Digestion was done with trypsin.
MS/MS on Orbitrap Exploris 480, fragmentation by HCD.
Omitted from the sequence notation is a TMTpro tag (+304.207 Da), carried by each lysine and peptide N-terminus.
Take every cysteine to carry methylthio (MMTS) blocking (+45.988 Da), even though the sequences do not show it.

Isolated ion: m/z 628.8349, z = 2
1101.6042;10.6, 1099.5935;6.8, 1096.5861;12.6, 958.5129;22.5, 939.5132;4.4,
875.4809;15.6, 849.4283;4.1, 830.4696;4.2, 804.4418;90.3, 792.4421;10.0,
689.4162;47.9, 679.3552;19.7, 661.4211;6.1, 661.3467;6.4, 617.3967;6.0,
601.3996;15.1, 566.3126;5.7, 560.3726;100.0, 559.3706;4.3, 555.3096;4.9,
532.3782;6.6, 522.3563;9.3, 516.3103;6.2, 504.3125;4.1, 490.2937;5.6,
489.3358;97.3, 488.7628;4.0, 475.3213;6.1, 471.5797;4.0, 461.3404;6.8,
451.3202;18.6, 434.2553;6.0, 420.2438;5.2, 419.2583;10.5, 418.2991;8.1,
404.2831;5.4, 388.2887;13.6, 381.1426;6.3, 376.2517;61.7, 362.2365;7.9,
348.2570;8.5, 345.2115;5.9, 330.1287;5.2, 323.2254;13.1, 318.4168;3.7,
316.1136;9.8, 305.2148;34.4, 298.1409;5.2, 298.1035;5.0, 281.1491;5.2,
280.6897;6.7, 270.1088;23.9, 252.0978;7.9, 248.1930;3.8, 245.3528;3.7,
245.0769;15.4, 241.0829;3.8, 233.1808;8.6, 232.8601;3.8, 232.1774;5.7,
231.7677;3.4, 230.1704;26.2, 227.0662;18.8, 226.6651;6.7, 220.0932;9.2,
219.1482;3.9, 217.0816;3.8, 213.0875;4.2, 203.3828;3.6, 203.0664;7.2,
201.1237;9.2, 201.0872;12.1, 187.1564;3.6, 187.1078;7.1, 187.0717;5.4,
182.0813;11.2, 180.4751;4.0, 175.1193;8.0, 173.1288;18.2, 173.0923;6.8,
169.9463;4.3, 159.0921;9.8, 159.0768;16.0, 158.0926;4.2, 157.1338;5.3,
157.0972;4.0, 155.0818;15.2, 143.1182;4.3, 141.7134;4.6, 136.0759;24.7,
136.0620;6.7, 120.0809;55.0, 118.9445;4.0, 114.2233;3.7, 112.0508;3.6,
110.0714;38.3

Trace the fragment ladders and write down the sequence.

Converting the precursor at m/z 628.8349 (2+) to neutral mass gives 1255.655 Da.

Reading from the N-terminal end, the b series starts at a proton (1.007):
b1 376.2517: +375.2444 = A with the terminal +304.21
b2 489.3358: +113.0841 = L/I
b3 560.3726: +71.0368 = A
b4 689.4162: +129.0436 = E
b5 804.4418: +115.0256 = D
b6 875.4809: +71.0391 = A
(MH+ - H2O) less the final b ion: 363.17 = an unread stretch

Together the steps give ALAEDA<363.17>, with each open stretch written as its mass. I and L are not distinguished.

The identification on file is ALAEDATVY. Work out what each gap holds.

TVY weighs 363.179, for the gap of 363.17.
Calculated mass 1255.662 Da; observed 1255.655 Da.

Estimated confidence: firm
Peaks accounted for: 182.0813 is y1; 281.1491 is y2; 376.2517 is b1; 489.3358 is b2; 560.3726 is b3; 689.4162 is b4; 804.4418 is b5; 875.4809 is b6; 958.5129 is b7-H2O; 348.2570 is a1; 461.3404 is a2; 532.3782 is a3; 661.4211 is a4; 298.1035 is internal-AED-H2O; 316.1136 is internal-AED; 136.0759 is imm(Y); 305.2148 is intact tag